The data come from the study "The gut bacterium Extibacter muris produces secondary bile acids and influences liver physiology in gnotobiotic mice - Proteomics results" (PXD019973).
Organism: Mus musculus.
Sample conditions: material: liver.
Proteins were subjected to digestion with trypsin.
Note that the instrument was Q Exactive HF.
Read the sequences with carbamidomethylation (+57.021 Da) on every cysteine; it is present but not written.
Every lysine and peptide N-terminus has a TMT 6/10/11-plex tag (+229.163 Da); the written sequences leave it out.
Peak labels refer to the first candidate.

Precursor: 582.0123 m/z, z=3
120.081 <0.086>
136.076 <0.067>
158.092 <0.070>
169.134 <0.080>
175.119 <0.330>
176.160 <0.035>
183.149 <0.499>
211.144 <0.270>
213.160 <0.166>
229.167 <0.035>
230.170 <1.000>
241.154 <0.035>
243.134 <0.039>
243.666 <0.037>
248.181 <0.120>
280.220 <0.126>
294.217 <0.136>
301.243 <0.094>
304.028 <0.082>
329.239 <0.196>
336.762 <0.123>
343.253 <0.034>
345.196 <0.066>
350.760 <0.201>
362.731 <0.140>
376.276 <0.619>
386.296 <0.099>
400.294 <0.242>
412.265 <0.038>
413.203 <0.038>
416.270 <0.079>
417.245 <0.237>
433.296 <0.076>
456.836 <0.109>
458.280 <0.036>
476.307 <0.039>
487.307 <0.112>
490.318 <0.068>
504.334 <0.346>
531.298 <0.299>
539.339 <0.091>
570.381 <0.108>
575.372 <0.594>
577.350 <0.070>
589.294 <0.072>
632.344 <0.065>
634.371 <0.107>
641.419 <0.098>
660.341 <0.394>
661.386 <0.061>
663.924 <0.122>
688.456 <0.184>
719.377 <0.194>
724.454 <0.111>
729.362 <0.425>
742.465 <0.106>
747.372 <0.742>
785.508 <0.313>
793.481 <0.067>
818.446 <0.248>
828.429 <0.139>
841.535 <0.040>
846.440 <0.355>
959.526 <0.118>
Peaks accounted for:
  183.15 int LP-CO
  211.14 int LP
  213.16 int VL
  230.17 tag ion
  301.24 a1+
  329.24 b1+
  376.28 y1+
  416.27 b2+
  487.31 y2-NH3+
  504.33 y2+
  531.30 b3+
  575.37 y3+
  632.34 a4+
  660.34 b4+
  688.46 y4+
  719.38 a5+
  729.36 b5-H2O+
  747.37 b5+
  785.51 y5+
  818.45 a6+
  828.43 b6-H2O+
  846.44 b6+
  959.53 b7+
Hits:
1. VSDESVLPLAQK - near certain, 99%
Error: -1.9 ppm
Intensity explained: 66%
Cleavages seen: 11 of 11
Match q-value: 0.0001
Source protein: Apoptotic chromatin condensation inducer in the nucleus (Acin1, Q9JIX8)
Protein positions: 496-507
Residues whose order the peaks leave open: none